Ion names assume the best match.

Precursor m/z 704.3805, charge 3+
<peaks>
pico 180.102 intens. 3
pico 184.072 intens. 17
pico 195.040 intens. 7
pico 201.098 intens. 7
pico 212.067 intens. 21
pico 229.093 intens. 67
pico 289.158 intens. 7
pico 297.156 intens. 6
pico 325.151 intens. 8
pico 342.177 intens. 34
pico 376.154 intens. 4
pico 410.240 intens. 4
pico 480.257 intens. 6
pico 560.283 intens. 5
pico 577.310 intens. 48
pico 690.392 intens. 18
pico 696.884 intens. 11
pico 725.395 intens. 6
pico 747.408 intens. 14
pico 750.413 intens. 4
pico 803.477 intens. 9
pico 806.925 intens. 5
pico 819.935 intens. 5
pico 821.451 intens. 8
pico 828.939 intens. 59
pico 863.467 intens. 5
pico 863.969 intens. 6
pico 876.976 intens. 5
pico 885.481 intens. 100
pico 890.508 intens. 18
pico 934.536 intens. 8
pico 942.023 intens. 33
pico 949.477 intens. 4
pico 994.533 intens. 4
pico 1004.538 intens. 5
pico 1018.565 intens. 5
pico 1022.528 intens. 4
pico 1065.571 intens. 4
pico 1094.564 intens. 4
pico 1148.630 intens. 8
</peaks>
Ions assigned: b6+ 690.39; b7+ 747.41
Interpretation: KDYLLGGLAGKM(ox)TGAAM(ox)ILR (weak, 60%); something else (weak, 40%)
Measured neutral mass: 2110.120 Da

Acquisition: Species: Chlorobaculum tepidum TLS. Sample conditions: material: whole cell lysate; time: 40 hours post incubation. Proteolytic enzyme: trypsin. Fragment ions were generated by HCD.